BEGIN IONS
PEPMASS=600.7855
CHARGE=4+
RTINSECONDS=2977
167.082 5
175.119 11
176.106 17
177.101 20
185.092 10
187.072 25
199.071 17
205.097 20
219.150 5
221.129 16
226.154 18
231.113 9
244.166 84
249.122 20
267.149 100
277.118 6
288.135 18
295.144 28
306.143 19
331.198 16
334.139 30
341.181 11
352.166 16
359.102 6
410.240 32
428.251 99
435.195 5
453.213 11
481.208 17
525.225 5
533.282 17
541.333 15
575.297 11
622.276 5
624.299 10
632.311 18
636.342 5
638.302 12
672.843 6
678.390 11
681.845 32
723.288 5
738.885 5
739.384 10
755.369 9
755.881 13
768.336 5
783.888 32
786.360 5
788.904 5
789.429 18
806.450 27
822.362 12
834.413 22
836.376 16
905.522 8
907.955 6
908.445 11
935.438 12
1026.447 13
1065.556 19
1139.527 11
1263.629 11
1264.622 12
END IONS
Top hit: unidentified

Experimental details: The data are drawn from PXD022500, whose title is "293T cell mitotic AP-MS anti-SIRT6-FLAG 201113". The sample is from Homo sapiens. Sample conditions: strain: HEK293T; material: cells; treatment: paclitaxel (mitotic arrest); time: mitosis; medium: DMEM with 10% fetal bovine serum; extract: anti-FLAG immunoprecipitation, in-gel digest. Proteolytic enzyme: trypsin. Mass spectrometer Q Exactive HF, fragmentation HCD.